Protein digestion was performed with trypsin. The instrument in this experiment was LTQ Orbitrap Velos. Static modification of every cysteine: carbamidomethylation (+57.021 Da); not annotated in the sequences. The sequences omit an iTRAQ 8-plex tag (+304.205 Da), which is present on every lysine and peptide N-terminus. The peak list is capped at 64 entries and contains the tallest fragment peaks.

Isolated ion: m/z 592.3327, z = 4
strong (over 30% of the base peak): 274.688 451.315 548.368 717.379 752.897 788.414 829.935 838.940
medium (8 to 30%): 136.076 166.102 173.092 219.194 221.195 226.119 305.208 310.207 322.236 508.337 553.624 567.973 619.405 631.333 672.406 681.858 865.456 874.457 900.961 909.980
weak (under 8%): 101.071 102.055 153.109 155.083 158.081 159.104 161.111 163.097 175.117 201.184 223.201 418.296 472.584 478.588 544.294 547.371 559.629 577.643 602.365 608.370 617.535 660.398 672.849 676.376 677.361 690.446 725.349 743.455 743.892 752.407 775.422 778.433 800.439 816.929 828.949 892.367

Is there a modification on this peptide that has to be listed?
No, none.

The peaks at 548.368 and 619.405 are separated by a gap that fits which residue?
The peaks are 71.037 apart, matching alanine (A) with residue mass 71.037.

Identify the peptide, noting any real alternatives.
#1 LGSDADRLETAAATAAPK | 99%

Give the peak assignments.
451.315  y1
548.368  y2
274.688  y2^2
619.405  y3
310.207  y3^2
690.446  y4
418.296  b1
631.333  b9^2
681.858  b10^2
717.379  b11^2
752.897  b12^2
788.414  b13^2
838.940  b14^2
874.457  b15^2
909.980  b16^2
672.849  b10-H2O^2
743.892  b12-H2O^2
829.935  b14-H2O^2
865.456  b15-H2O^2
900.961  b16-H2O^2
173.092  int(TA)
102.055  immonium E

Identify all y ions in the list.
y1, y2, y3 and y4.